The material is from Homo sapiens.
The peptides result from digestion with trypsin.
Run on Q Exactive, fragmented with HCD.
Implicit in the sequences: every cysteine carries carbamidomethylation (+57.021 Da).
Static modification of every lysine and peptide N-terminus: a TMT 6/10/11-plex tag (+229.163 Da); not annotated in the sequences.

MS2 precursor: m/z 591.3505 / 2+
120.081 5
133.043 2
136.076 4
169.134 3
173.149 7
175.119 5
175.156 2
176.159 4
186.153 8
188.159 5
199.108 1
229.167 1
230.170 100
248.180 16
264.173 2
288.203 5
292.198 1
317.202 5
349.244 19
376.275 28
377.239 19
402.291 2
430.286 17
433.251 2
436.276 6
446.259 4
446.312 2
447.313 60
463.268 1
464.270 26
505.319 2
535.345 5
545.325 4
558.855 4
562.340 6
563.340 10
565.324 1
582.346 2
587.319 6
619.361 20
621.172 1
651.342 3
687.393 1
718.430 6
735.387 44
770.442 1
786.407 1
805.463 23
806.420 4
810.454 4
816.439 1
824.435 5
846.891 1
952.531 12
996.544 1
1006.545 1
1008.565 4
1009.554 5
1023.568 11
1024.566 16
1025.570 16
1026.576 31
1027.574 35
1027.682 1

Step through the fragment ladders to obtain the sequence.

The precursor at m/z 591.3505, charge 2+, has a neutral mass of 1180.686 Da.

Starting from water plus a proton (19.018), the y series reads from the C-terminus:
y1 376.275: +357.257 = K(+229.16)
y2 447.313: +71.038 = A
y3 562.340: +115.027 = D
y4 619.361: +57.021 = G
y5 718.430: +99.069 = V
y6 805.463: +87.033 = S
Subtracting the last y ion from MH+: 376.23 = F with the terminal +229.16

b ladder from the N-terminus, baseline proton = 1.007:
b1 377.239: +376.232 = F with the terminal +229.16
b2 464.270: +87.031 = S
b3 563.340: +99.070 = V
b5 735.387: +172.047 = possibly D + G
b6 806.420: +71.033 = A
Last b ion to whole peptide (MH+, less water): 357.26 = K(+229.16)

The peptide comes out as FSVGDAK, calculated mass 1180.686 Da.

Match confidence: secure
Annotation: tag ion (230.170), y2 (447.313), b5 (735.387), y1 (376.275), b2 (464.270), y6 (805.463), y4 (619.361), b1 (377.239), a1 (349.244), y2-NH3 (430.286), b3 (563.340), y5 (718.430), a2 (436.276), y3 (562.340), a3 (535.345), imm. F (120.081), b2-H2O (446.259), b6 (806.420), b3-H2O (545.325), precursor-H2O++ (582.346)